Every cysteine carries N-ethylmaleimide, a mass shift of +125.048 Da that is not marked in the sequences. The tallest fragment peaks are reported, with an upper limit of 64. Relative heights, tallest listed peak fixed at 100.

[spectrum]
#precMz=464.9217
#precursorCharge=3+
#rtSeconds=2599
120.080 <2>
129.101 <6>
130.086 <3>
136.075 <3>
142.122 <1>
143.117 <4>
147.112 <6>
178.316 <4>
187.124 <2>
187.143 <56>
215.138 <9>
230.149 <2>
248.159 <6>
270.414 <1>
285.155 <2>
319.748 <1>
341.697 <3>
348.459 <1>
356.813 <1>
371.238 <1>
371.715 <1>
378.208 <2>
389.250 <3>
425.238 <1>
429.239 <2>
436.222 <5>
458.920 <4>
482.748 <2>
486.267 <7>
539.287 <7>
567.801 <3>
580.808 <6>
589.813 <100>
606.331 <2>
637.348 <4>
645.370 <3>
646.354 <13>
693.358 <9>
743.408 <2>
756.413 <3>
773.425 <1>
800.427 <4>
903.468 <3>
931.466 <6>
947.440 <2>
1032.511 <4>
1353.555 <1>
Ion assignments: y(1) = 147.112, y(2) = 248.159, y(4) = 436.222, y(6) = 606.331, y(7) = 693.358, y(9)(2+) = 482.748, y(10)(2+) = 539.287, y(11)(2+) = 589.813, y(12)(2+) = 646.354, b(2) = 215.138, y(1)-H2O = 129.101, y(1)-NH3 = 130.086, y(2)-H2O = 230.149, y(11)-H2O(2+) = 580.808, y(12)-H2O(2+) = 637.348, b(6)-H2O(2+) = 341.697, a(2) = 187.143, precursor-H2O(3+) = 458.920, int(TIR) = 371.238, int(TIRD) = 486.267
Peptide matches:
1. TLTIRDSGIGMTK | 99%
Calculated monoisotopic mass: 1391.7442 Da; Cleavages seen: 9 of 12; Stretches of unproven order: R5-D6, G8-I9, G10-M11

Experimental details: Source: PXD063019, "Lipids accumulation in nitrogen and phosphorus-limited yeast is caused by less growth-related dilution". Species listed for the study: Yarrowia lipolytica and Rhodotorula toruloides. Recorded for this sample: strain: IFO0880; material: cells; method: label-free data-dependent acquisition, Orbitrap Fusion Lumos. Digestion of the proteins employed trypsin. Fragmentation used: HCD.